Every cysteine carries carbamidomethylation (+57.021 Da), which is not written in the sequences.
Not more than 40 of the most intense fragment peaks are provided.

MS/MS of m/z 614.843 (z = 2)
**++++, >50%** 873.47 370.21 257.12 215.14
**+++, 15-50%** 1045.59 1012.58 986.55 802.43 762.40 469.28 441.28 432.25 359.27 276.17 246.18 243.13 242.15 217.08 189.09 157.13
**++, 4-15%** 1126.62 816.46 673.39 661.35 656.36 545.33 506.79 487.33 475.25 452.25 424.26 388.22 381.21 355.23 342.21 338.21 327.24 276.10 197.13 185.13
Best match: EIIAEQLGVEK (confidence 98%)
Mods: none; Calculated mass: 1227.6711 Da; Cleavages seen: 6 of 10; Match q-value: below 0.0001; From protein: Acyl carrier protein (acpP, O67611); Taxon: Aquifex aeolicus; Measured neutral mass: 1227.671 Da
Explained peaks:
m/z 873.47: y8
m/z 215.14: a2
m/z 986.55: y9
m/z 802.43: y7
m/z 243.13: b2
m/z 432.25: y4
m/z 673.39: y6
m/z 338.21: b3-H2O
m/z 545.33: y5
m/z 656.36: y6-NH3

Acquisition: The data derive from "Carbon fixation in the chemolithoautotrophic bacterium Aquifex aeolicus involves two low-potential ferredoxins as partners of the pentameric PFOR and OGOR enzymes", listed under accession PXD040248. Sample source (organism): Aquifex aeolicus. Protease used: trypsin. For these measurements the instrument was Q Exactive and fragmentation was done by HCD.